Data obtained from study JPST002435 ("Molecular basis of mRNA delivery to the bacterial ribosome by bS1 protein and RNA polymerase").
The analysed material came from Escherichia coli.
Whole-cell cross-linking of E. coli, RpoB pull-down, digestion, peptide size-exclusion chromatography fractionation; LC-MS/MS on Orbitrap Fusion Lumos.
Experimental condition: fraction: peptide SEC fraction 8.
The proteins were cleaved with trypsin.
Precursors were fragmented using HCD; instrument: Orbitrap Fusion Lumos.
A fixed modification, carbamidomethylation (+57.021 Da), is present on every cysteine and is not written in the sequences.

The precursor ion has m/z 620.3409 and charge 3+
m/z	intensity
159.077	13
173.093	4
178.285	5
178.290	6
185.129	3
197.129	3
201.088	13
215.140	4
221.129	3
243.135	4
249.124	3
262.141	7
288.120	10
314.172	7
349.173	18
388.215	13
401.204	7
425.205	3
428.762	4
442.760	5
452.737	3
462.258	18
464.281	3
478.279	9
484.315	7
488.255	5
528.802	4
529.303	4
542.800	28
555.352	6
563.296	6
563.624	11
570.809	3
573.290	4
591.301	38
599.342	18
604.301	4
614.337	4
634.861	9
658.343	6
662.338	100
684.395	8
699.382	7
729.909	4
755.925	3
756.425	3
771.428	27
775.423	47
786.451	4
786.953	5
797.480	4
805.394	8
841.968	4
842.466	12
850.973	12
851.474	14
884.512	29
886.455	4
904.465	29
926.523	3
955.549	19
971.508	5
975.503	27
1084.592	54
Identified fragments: y2 +DK 262.141, y3 +S 349.173, y4 +L 462.258, y5 +E 591.301, y6 +A 662.338, y7 +I 775.423, y7++ 388.215, y8 +E 904.465, y8++ 452.737, y9 +A 975.503, y9++ 488.255, y13++ 729.909, y14++ +I 786.451, y15++ +E 850.973, b2 +SA 159.077, b3 +E 288.120, b4 +I 401.204, b5 +K 529.303, b6 +E 658.343, b7 +L 771.428, b8 +L 884.512, b8++ 442.760, b9 +A 955.549, b9++ 478.279, b10 +E 1084.592, b10++ 542.800, b11++ +I 599.342, b12++ +A 634.861, b13++ +E 699.382, b14++ +L 755.925, y5-H2O 573.290, y8-H2O 886.455, y15-H2O++ 841.968, y15-NH3++ 842.466, prec-H2O+++ 614.337, internal AE-CO 173.093, internal LA 185.129, internal AE 201.088, internal EI-CO 215.140, internal EI 243.135, internal AEI 314.172, internal IKEL 484.315, b14++ isotope 756.425, y14++ isotope 786.953, y15++ isotope 851.474
Plausible peptides:
#1 SAEIKELLAEIAELSDK: firm
Mods: none
Calculated monoisotopic mass: 1857.9935 Da
Precursor error: +3.9 ppm
Share of listed intensity explained: 88%
Bonds covered: 14 of 16
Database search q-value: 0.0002
Protein: Alkyl hydroperoxide reductase subunit F (ahpF, P35340)
Position in protein: 33-49
Taxon: Escherichia coli
Precursor neutral mass: 1858.001 Da
Order taken from the database: S1-A2, D16-K17